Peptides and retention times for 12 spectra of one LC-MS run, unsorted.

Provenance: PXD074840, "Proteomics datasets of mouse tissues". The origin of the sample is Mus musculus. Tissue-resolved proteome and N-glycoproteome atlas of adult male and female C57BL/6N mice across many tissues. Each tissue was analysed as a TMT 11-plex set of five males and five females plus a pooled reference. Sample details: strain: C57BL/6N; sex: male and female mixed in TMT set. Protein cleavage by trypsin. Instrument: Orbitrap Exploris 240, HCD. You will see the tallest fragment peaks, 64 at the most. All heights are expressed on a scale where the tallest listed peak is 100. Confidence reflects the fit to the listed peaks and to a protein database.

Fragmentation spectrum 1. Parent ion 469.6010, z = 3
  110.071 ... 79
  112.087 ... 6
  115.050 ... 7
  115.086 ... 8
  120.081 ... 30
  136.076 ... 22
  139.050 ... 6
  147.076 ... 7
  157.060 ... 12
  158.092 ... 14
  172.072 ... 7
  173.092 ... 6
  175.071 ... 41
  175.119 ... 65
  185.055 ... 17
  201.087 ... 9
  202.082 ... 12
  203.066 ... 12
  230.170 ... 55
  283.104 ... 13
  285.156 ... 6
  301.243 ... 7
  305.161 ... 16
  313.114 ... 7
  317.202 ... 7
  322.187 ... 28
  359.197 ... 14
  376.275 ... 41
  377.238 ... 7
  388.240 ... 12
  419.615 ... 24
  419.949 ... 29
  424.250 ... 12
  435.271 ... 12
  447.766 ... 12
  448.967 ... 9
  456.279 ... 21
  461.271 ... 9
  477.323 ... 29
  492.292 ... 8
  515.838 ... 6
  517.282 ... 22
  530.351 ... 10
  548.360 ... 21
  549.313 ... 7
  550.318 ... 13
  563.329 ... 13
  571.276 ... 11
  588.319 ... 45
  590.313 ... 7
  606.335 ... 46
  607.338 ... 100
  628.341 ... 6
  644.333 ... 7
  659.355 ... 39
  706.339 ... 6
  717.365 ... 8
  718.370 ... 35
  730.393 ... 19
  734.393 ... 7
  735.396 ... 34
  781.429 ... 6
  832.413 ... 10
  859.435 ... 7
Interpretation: (tmt)-SAEAAAEATK(tmt)
Confidence in the match: 0.99
Peak assignments: 230.170 -> whole tag | 317.202 -> b1+ | 376.275 -> y1+ | 388.240 -> b2+ | 477.323 -> y2+ | 517.282 -> b3+ | 530.351 -> y3-H2O+ | 548.360 -> y3+ | 588.319 -> b4+ | 659.355 -> b5+ | 730.393 -> b6+ | 859.435 -> b7+
tR = 26.6 min

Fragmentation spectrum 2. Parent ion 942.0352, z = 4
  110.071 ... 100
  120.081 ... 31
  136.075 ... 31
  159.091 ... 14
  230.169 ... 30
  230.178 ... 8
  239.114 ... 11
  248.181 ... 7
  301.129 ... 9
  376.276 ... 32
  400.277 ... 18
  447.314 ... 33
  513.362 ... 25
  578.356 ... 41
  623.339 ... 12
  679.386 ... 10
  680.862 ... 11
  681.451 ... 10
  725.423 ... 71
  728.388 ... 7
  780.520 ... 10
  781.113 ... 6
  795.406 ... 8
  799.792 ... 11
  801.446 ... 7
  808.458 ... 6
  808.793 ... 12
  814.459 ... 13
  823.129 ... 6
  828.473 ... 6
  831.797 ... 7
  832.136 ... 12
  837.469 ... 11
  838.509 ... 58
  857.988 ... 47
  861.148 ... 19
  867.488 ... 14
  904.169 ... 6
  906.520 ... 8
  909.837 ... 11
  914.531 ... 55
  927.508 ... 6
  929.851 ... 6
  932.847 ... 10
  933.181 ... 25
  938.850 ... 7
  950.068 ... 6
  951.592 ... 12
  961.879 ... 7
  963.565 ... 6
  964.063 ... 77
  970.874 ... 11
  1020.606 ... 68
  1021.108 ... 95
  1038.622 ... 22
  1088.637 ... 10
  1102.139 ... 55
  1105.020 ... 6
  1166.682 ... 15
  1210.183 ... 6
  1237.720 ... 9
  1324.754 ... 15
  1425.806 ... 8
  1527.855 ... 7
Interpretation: (tmt)-AVLPAVC(cam)FNRPFLIVIYHTSAQSILFMAK(tmt)
Confidence in the match: 0.99
Peak assignments: 110.071 -> Imm-H | 120.081 -> Imm-F | 136.075 -> Imm-Y | 230.169 -> whole tag | 239.114 -> int(HT) | 301.129 -> int(YH) | 376.276 -> y1+ | 400.277 -> b2+ | 447.314 -> y2+ | 513.362 -> b3+ | 578.356 -> y3+ | 679.386 -> b10++ | 681.451 -> b5+ | 725.423 -> y4+ | 780.520 -> b6+ | 801.446 -> b12++ | 814.459 -> b19+++ | 838.509 -> y5+ | 857.988 -> b13++ | 909.837 -> b22+++ | 914.531 -> b14++ | 938.850 -> b23+++ | 951.592 -> y6+ | 964.063 -> b15++ | 1020.606 -> b16++ | 1021.108 -> b16++ isotope | 1038.622 -> y7+ | 1102.139 -> b17++ | 1166.682 -> y8+ | 1237.720 -> y9+ | 1324.754 -> y10+ | 1425.806 -> y11+
tR = 90.1 min

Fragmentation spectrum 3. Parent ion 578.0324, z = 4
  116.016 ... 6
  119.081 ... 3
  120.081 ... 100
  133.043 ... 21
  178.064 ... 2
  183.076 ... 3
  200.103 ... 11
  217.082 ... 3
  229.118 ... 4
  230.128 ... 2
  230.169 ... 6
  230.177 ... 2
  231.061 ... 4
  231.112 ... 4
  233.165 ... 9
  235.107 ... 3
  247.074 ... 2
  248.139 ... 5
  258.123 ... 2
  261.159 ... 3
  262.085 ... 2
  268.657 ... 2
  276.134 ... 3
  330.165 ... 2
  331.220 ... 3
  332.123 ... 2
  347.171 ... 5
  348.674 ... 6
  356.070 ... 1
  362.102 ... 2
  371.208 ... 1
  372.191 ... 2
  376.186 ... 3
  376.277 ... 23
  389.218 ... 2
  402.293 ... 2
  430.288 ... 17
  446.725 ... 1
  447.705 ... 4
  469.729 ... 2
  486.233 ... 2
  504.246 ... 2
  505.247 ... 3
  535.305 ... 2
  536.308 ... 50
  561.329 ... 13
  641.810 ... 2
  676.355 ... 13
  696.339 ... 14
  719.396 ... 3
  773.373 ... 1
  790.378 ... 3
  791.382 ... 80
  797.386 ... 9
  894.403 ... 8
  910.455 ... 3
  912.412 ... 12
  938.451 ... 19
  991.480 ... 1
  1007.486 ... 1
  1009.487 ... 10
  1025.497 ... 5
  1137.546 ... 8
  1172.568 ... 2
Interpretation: (tmt)-TVMDDFAQFLDTC(cam)C(cam)K(tmt)
Confidence in the match: 0.99
Peak assignments: 120.081 -> Imm-F | 133.043 -> Imm-C(cam) | 200.103 -> int(AQ) | 217.082 -> int(DT) | 229.118 -> int(LD) | 230.169 -> whole tag | 231.061 -> int(DD) | 233.165 -> int(FL-CO) | 247.074 -> int(MD) | 248.139 -> int(QF-CO) | 261.159 -> int(FL) | 262.085 -> int(TC(cam)) | 268.657 -> y2++ | 276.134 -> int(QF) | 330.165 -> int(LDT) | 331.220 -> b1+ | 347.171 -> int(FAQ) | 348.674 -> y3++ | 362.102 -> int(MDD) | 376.186 -> int(FLD) | 376.277 -> y1+ | 389.218 -> int(QFL) | 402.293 -> a2+ | 430.288 -> b2+ | 447.705 -> y5-H2O++ | 504.246 -> y6-H2O++ | 536.308 -> y2+ | 561.329 -> b3+ | 641.810 -> y8-H2O++ | 676.355 -> b4+ | 696.339 -> y3+ | 773.373 -> b5-H2O+ | 791.382 -> b5+ | 797.386 -> y4+ | 894.403 -> y5-H2O+ | 910.455 -> a6+ | 912.412 -> y5+ | 938.451 -> b6+ | 991.480 -> b7-H2O+ | 1007.486 -> y6-H2O+ | 1009.487 -> b7+ | 1025.497 -> y6+ | 1137.546 -> b8+ | 1172.568 -> y7+
tR = 77.7 min

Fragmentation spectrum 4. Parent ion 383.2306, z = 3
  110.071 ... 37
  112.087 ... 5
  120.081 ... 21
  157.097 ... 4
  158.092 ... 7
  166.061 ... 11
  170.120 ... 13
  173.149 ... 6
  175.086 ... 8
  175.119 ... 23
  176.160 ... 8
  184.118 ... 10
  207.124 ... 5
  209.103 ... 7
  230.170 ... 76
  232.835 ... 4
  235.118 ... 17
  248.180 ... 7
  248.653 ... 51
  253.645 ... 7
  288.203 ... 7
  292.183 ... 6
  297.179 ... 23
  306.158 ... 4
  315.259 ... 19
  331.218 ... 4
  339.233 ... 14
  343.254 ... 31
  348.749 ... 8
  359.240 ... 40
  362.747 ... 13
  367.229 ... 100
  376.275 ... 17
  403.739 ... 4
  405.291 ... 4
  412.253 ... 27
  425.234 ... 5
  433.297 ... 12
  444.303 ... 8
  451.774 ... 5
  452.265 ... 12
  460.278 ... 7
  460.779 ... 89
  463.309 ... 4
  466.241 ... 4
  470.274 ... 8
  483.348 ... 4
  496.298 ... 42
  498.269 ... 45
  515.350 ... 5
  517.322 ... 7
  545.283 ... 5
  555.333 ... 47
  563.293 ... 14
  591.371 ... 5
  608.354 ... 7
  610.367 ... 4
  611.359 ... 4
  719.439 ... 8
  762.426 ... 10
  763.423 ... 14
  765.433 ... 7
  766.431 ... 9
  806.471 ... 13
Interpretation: (tmt)-IPDPHALR
Confidence in the match: 0.99
Peak assignments: 110.071 -> Imm-H | 112.087 -> Imm-R-NH3 | 158.092 -> y1-NH3+ | 175.119 -> y1+ | 230.170 -> whole tag | 248.653 -> y4++ | 288.203 -> y2+ | 297.179 -> y5++ | 315.259 -> a1+ | 343.254 -> b1+ | 359.240 -> y3+ | 496.298 -> y4+ | 555.333 -> b3+
tR = 35.5 min

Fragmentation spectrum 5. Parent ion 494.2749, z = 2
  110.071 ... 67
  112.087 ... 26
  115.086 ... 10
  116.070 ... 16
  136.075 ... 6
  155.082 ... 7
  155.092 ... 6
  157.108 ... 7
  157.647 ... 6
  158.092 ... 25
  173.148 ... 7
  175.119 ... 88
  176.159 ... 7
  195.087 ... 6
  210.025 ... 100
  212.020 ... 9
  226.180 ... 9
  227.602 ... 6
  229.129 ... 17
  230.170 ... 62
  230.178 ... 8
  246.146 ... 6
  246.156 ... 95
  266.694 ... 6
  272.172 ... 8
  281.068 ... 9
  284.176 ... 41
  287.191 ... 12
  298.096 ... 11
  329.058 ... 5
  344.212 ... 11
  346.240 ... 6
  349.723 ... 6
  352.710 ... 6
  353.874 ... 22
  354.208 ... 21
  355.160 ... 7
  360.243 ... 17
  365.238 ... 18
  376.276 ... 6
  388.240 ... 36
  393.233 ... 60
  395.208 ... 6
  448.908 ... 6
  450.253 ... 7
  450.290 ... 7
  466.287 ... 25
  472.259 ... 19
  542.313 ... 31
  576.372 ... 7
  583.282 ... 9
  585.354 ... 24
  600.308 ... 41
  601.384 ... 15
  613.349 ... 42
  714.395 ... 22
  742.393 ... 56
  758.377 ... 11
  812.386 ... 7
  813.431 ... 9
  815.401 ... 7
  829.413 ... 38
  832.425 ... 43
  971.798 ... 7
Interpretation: (tmt)-GTPGAEAR
Confidence in the match: 0.99
Peak assignments: 112.087 -> Imm-R-NH3 | 157.108 -> y1-H2O+ | 158.092 -> y1-NH3+ | 175.119 -> y1+ | 229.129 -> y2-NH3+ | 230.170 -> whole tag | 246.156 -> y2+ | 287.191 -> b1+ | 355.160 -> int(PGAE) | 360.243 -> a2+ | 388.240 -> b2+ | 542.313 -> b4+ | 583.282 -> y6-NH3+ | 585.354 -> a5+ | 600.308 -> y6+ | 613.349 -> b5+ | 714.395 -> a6+ | 742.393 -> b6+ | 813.431 -> b7+
tR = 13.3 min

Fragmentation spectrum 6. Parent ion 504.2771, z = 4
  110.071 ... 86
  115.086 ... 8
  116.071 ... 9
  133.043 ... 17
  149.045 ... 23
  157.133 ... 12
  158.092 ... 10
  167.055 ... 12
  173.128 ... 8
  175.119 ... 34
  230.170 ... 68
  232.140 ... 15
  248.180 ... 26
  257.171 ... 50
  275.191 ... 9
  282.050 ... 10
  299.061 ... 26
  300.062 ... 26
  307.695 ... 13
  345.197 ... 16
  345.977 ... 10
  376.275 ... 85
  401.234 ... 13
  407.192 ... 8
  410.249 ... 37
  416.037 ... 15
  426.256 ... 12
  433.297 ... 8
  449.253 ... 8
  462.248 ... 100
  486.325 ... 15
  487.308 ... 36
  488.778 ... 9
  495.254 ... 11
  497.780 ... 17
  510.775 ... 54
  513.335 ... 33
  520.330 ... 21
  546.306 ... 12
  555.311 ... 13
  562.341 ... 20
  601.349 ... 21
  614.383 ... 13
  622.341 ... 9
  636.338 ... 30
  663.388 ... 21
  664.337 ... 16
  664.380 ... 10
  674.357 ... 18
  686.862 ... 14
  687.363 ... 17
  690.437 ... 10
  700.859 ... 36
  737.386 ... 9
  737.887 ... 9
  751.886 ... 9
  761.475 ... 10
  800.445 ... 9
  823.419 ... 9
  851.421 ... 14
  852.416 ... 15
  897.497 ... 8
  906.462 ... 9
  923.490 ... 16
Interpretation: (tmt)-GGGPGPRDPPPGETHK(tmt)
Confidence in the match: 0.99
Peak assignments: 110.071 -> Imm-H | 230.170 -> whole tag | 257.171 -> y2++ | 307.695 -> y3++ | 376.275 -> y1+ | 401.234 -> b3+ | 407.192 -> int(DPPP) | 449.253 -> y6++ | 462.248 -> b8++ | 488.778 -> y7-H2O++ | 497.780 -> y7++ | 510.775 -> b9++ | 513.335 -> y2+ | 546.306 -> y8++ | 555.311 -> b5+ | 614.383 -> y3+ | 636.338 -> b12++ | 700.859 -> b13++ | 800.445 -> y5+ | 897.497 -> y6+ | 906.462 -> b8-NH3+ | 923.490 -> b8+
tR = 19.4 min

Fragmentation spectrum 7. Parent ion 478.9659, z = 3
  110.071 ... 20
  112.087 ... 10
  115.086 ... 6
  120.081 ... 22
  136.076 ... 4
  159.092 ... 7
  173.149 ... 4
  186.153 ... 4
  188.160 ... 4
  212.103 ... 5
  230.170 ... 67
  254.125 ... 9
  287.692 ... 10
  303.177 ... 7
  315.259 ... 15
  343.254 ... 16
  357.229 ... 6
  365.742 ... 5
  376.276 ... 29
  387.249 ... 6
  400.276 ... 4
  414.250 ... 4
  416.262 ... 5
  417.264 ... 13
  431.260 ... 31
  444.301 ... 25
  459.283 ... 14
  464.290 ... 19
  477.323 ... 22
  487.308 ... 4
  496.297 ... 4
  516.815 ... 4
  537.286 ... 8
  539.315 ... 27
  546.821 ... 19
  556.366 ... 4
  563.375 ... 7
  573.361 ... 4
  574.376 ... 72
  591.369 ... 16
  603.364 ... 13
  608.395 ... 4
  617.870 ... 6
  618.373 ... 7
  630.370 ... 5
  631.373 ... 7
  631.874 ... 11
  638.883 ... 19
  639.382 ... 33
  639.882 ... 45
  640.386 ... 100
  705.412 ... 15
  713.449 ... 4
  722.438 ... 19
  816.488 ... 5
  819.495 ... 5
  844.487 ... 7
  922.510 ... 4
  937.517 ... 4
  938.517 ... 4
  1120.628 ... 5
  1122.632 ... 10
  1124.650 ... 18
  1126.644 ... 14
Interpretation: (tmt)-ITFNRPTK(tmt)
Confidence in the match: 0.99
Peak assignments: 112.087 -> Imm-R-NH3 | 120.081 -> Imm-F | 230.170 -> whole tag | 287.692 -> y3++ | 315.259 -> a1+ | 343.254 -> b1+ | 357.229 -> y4-NH3++ | 365.742 -> y4++ | 376.276 -> y1+ | 414.250 -> y5-NH3++ | 431.260 -> b5++ | 444.301 -> b2+ | 477.323 -> y2+ | 496.297 -> y6++ | 546.821 -> y7++ | 556.366 -> y3-H2O+ | 563.375 -> a3+ | 573.361 -> b3-H2O+ | 574.376 -> y3+ | 591.369 -> b3+ | 705.412 -> b4+ | 713.449 -> y4-NH3+ | 844.487 -> b5-NH3+
tR = 37.0 min

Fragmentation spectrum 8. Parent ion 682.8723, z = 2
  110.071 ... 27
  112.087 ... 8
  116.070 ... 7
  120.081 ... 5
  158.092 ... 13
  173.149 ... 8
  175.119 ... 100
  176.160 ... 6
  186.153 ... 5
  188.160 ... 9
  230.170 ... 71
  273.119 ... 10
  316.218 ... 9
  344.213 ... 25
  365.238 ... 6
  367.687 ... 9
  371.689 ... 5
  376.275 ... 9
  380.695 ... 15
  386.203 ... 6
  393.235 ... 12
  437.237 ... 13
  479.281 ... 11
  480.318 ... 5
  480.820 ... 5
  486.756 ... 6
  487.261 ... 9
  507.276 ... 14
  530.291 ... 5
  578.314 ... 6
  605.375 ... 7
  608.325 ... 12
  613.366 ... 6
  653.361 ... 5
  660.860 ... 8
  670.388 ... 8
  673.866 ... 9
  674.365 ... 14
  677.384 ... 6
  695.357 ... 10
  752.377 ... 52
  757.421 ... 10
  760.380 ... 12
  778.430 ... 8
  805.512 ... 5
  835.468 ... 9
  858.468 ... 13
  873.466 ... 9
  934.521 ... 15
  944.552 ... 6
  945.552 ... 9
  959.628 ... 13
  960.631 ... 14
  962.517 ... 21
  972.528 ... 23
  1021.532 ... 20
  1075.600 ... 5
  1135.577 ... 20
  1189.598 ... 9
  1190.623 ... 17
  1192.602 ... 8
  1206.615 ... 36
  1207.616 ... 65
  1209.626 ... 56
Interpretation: (tmt)-NYTSGPLLDR
Confidence in the match: 0.99
Peak assignments: 112.087 -> Imm-R-NH3 | 158.092 -> y1-NH3+ | 175.119 -> y1+ | 230.170 -> whole tag | 273.119 -> y2-NH3+ | 316.218 -> a1+ | 344.213 -> b1+ | 386.203 -> y3-NH3+ | 479.281 -> a2+ | 507.276 -> b2+ | 608.325 -> b3+ | 613.366 -> y5+ | 653.361 -> y6-NH3+ | 670.388 -> y6+ | 673.866 -> p-H2O++ | 674.365 -> p-NH3++ | 695.357 -> b4+ | 752.377 -> b5+ | 757.421 -> y7+ | 858.468 -> y8+ | 934.521 -> a7+ | 962.517 -> b7+ | 1021.532 -> y9+ | 1075.600 -> b8+ | 1190.623 -> b9+
Likely co-fragmented peptide: (tmt)-YHTEIVFAR [z=2] - 530.291 -> b2+ | 605.375 -> y5+ | 760.380 -> b4+ | 835.468 -> y7+ | 873.466 -> b5+ | 972.528 -> y8+
tR = 39.0 min

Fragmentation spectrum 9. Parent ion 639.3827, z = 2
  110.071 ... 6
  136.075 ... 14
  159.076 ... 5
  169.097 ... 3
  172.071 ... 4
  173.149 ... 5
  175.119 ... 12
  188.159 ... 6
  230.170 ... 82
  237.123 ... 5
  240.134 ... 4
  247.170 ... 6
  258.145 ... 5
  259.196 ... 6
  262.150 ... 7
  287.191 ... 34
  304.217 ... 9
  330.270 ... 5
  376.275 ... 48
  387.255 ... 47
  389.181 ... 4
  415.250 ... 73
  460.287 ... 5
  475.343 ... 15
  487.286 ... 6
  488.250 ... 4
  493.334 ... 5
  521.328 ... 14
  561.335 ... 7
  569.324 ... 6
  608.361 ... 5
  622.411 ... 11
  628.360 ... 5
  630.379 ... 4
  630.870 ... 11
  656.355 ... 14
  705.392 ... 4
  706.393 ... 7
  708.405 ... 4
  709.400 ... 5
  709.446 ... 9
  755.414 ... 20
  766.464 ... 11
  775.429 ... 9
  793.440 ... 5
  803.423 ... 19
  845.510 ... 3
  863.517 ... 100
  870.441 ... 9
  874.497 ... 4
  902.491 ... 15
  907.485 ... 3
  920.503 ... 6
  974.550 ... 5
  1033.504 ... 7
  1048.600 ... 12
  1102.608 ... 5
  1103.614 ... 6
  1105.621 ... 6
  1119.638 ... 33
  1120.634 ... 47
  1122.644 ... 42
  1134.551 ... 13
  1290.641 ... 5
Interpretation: (tmt)-GQPGSFVK(tmt)
Confidence in the match: 0.99
Peak assignments: 230.170 -> whole tag | 259.196 -> a1+ | 287.191 -> b1+ | 376.275 -> y1+ | 387.255 -> a2+ | 389.181 -> int(PGSF) | 415.250 -> b2+ | 475.343 -> y2+ | 487.286 -> y7-H2O++ | 488.250 -> int(PGSFV) | 569.324 -> b4+ | 622.411 -> y3+ | 628.360 -> a5+ | 630.379 -> p-H2O++ | 630.870 -> p-NH3++ | 656.355 -> b5+ | 709.446 -> y4+ | 766.464 -> y5+ | 775.429 -> a6+ | 803.423 -> b6+ | 845.510 -> y6-H2O+ | 863.517 -> y6+ | 874.497 -> a7+ | 902.491 -> b7+ | 974.550 -> y7-NH3+
tR = 35.4 min

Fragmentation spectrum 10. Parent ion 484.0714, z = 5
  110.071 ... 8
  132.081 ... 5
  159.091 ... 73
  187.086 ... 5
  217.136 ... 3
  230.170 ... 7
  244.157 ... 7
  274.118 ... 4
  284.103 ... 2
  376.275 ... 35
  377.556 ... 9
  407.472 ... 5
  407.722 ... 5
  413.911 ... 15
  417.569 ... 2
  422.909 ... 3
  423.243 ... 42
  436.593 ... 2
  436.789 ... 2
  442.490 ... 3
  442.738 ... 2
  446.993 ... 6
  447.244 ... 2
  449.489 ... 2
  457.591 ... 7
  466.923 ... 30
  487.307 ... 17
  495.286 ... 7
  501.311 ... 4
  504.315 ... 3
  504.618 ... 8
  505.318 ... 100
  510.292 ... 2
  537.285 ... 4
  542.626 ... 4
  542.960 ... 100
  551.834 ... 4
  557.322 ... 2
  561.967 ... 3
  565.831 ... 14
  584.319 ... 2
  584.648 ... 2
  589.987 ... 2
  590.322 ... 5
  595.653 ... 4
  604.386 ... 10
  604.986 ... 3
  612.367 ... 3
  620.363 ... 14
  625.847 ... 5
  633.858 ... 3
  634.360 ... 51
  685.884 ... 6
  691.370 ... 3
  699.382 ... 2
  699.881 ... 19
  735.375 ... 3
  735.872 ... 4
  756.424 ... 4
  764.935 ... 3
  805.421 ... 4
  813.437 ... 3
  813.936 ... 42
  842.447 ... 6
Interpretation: (tmt)-RK(tmt)EEEHMIDWVEK(tmt)
Confidence in the match: 0.99
Peak assignments: 110.071 -> Imm-H | 159.091 -> Imm-W | 230.170 -> whole tag | 244.157 -> y2-H2O++ | 376.275 -> y1+ | 377.556 -> b5+++ | 423.243 -> b6+++ | 436.789 -> b3++ | 466.923 -> b7+++ | 487.307 -> y2-H2O+ | 501.311 -> b4++ | 504.618 -> b8+++ | 505.318 -> y2+ | 542.960 -> b9+++ | 557.322 -> b5-NH3++ | 565.831 -> b5++ | 604.386 -> y3+ | 604.986 -> b10+++ | 625.847 -> b6-NH3++ | 634.360 -> b6++ | 691.370 -> b7-NH3++ | 699.881 -> b7++ | 756.424 -> b8++ | 805.421 -> b9-NH3++ | 813.936 -> b9++
tR = 43.5 min

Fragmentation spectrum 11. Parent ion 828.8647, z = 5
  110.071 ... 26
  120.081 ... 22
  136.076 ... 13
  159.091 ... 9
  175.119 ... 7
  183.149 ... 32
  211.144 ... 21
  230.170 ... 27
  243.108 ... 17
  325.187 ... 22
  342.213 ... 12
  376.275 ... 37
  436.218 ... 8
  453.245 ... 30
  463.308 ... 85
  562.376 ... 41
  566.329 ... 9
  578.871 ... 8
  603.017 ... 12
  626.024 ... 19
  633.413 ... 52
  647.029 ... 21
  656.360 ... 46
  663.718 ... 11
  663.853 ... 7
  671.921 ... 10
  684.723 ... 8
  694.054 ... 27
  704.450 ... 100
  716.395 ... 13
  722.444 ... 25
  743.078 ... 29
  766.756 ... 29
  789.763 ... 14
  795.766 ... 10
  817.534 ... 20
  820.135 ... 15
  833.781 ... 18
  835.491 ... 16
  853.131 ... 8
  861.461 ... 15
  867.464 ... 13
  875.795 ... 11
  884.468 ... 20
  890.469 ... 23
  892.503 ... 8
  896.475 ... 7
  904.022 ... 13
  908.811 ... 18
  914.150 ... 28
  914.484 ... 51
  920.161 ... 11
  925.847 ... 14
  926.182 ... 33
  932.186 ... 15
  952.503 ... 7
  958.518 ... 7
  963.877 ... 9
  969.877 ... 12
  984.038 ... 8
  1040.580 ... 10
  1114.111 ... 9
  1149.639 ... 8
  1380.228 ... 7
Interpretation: (tmt)-VLK(tmt)EVESVTPEHC(cam)IFASNTSALPINQIAAVSK(tmt)
Confidence in the match: 0.99
Peak assignments: 110.071 -> Imm-H | 120.081 -> Imm-F | 183.149 -> int(LP-CO) | 211.144 -> int(LP) | 230.170 -> whole tag | 243.108 -> int(NQ) | 325.187 -> int(PIN) | 376.275 -> y1+ | 453.245 -> int(PINQ) | 463.308 -> y2+ | 562.376 -> y3+ | 566.329 -> int(PINQI) | 578.871 -> b6++ | 603.017 -> b12+++ | 633.413 -> y4+ | 656.360 -> b13+++ | 671.921 -> b8++ | 694.054 -> b14+++ | 704.450 -> y5+ | 722.444 -> b9++ | 743.078 -> b15+++ | 766.756 -> b16+++ | 795.766 -> b17+++ | 817.534 -> y6+ | 833.781 -> b18+++ | 835.491 -> b11++ | 867.464 -> b19+++ | 896.475 -> b20+++ | 904.022 -> b12++ | 920.161 -> b21+++ | 984.038 -> b13++ | 1040.580 -> b14++ | 1114.111 -> b15++ | 1149.639 -> b16++
tR = 68.8 min

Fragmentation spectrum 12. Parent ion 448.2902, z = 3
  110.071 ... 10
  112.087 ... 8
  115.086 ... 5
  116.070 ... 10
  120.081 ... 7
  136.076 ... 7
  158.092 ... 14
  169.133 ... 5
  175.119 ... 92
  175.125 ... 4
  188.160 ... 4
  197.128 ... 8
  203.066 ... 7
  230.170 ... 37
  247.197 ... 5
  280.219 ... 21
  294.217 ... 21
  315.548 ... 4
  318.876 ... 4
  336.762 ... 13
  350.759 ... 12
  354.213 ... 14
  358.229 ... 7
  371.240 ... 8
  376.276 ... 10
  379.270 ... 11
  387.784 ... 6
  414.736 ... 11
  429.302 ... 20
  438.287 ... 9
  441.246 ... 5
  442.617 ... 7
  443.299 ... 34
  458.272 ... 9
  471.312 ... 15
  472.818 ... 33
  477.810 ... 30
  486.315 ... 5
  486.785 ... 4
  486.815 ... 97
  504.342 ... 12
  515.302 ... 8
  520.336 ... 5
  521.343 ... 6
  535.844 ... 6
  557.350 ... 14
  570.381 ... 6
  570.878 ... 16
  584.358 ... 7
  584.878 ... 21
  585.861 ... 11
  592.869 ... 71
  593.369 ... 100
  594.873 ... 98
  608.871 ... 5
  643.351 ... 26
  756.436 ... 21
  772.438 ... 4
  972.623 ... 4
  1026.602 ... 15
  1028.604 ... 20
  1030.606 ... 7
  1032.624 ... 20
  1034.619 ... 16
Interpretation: (tmt)-K(tmt)IGQSPVR
Confidence in the match: 0.99
Peak assignments: 112.087 -> Imm-R-NH3 | 158.092 -> y1-NH3+ | 175.119 -> y1+ | 230.170 -> whole tag | 294.217 -> b1++ | 350.759 -> b2++ | 354.213 -> y3-NH3+ | 371.240 -> y3+ | 379.270 -> b3++ | 441.246 -> y4-NH3+ | 442.617 -> p-NH3+++ | 443.299 -> b4++ | 458.272 -> y4+ | 477.810 -> b5-H2O++ | 486.815 -> b5++ | 584.878 -> b7++ | 643.351 -> y6+ | 756.436 -> y7+ | 972.623 -> b5+
tR = 26.4 min